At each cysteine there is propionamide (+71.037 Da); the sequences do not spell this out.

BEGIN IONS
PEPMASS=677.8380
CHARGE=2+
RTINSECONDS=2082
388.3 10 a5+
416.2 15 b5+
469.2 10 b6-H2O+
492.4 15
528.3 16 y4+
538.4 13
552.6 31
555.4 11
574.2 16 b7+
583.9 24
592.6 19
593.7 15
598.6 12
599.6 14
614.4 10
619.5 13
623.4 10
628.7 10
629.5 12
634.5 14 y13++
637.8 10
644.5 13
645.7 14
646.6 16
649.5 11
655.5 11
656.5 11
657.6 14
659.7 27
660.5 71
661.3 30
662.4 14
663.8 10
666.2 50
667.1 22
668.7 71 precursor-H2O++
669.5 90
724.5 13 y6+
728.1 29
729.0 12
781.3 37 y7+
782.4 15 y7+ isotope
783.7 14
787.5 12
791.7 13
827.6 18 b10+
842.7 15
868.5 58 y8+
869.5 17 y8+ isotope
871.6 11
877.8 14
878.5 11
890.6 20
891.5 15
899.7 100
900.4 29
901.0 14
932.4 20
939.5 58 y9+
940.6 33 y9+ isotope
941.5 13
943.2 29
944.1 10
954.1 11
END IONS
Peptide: STGGIASGPVSFM[Oxidation]K [almost certain]
Modified residues: oxidation on M13
Calculated monoisotopic mass: 1353.6599 Da
Precursor mass error: +1.2 ppm
Explained intensity: 28%
Cleavages seen: 6 of 13
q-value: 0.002
Precursor neutral mass: 1353.661 Da
Order not shown by the fragments: T2-I5, P9-V10, S11-K14

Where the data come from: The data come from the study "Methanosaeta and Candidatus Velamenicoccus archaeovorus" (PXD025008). Conditions of this sample: run type: fraction series; organism: Methanosaeta and Candidatus Velamenicoccus archaeovorus (enrichment culture); material: cells; medium: methanogenic medium with limonene as carbon source; extract: 10 000 S pellet (10kS cells); fraction: gel slice 02. Proteins were cut into peptides with trypsin. The instrument was LTQ Orbitrap Velos, and the fragmentation method was CID. Fragment masses are of low resolution, good to about 0.5 m/z.